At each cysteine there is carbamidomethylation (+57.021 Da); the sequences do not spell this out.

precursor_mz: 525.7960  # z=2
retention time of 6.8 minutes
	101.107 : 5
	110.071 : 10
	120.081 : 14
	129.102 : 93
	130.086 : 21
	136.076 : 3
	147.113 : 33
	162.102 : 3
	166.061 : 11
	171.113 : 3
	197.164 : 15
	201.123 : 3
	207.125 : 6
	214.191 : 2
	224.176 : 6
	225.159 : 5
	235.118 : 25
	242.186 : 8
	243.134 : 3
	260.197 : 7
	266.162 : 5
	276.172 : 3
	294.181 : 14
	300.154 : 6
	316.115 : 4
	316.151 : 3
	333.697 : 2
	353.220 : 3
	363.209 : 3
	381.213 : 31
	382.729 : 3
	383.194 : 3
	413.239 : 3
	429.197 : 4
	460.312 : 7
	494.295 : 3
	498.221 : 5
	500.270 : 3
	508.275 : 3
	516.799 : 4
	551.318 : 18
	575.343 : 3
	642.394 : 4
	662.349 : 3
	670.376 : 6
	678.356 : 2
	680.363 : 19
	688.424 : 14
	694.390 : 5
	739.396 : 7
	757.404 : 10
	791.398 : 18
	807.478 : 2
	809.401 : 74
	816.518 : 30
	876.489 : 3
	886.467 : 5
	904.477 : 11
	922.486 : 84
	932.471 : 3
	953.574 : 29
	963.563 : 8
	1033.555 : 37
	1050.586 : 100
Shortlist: {"KLEEGISFK": "99%"}
Mods: none; Formula: C48H79N11O15; Calculated mass: 1049.5757 Da; Precursor mass error: +1.7 ppm; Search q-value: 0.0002
Annotation: a1 = 101.107, immonium F = 120.081, y1-H2O = 129.102, y1-NH3 = 130.086, y1 = 147.113, int(GI) = 171.113, int(IS) = 201.123, a2 = 214.191, b2-H2O = 224.176, b2-NH3 = 225.159, b2 = 242.186, int(LE) = 243.134, y2-H2O = 276.172, y2 = 294.181, int(EGI) = 300.154, int(EEG) = 316.115, b3-H2O = 353.220, y3 = 381.213, int(LEEG) = 429.197, y4 = 494.295, b4 = 500.270, y5 = 551.318, y6-H2O = 662.349, b6 = 670.376, y6 = 680.363, b7-H2O = 739.396, b7 = 757.404, y7-H2O = 791.398, y7 = 809.401, b8-H2O = 886.467, b8 = 904.477, y8 = 922.486, prec = 1050.586

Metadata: Digested with trypsin. Tandem mass spectra were obtained on Orbitrap Fusion Lumos.